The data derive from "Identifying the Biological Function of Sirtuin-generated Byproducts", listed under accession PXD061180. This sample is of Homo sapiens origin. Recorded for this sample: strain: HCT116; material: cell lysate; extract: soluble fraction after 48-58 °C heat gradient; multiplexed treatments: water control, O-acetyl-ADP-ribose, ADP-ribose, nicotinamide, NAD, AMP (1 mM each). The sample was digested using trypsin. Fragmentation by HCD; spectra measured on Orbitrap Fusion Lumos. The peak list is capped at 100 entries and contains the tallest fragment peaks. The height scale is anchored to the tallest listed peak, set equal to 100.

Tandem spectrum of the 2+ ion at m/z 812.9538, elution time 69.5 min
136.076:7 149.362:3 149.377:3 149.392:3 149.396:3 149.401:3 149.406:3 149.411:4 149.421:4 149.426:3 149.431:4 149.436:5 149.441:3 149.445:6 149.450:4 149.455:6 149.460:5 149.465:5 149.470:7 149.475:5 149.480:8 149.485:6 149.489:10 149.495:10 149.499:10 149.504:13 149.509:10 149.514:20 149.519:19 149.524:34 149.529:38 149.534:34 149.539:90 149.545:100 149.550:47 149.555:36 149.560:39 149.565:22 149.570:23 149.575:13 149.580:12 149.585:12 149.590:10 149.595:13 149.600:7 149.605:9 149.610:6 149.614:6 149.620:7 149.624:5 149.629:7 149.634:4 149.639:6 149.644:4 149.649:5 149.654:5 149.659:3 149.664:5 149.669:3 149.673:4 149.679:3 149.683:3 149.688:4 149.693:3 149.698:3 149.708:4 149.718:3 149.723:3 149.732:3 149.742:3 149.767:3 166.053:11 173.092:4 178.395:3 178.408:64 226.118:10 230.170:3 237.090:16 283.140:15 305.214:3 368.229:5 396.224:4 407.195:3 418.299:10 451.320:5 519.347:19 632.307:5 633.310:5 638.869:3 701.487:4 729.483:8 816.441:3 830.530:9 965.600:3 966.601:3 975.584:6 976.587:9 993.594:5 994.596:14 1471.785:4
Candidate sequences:
- [+304.2071]-LTPITYPQGLAM[+15.9949] [0.65]
- something unlisted [0.35]
Peak annotations:
- Imm-Y, 136.08
- y1, 166.05
- y2-CH4SO, 173.09
- y2, 237.09
- intact tag, 305.21
- y4, 407.20
- b1, 418.30
- b2, 519.35
- y6, 632.31
- a4, 701.49
- b4, 729.48
- b5, 830.53
- a6, 965.60
- a6 isotope, 966.60
- b6-H2O, 975.58
- b6, 993.59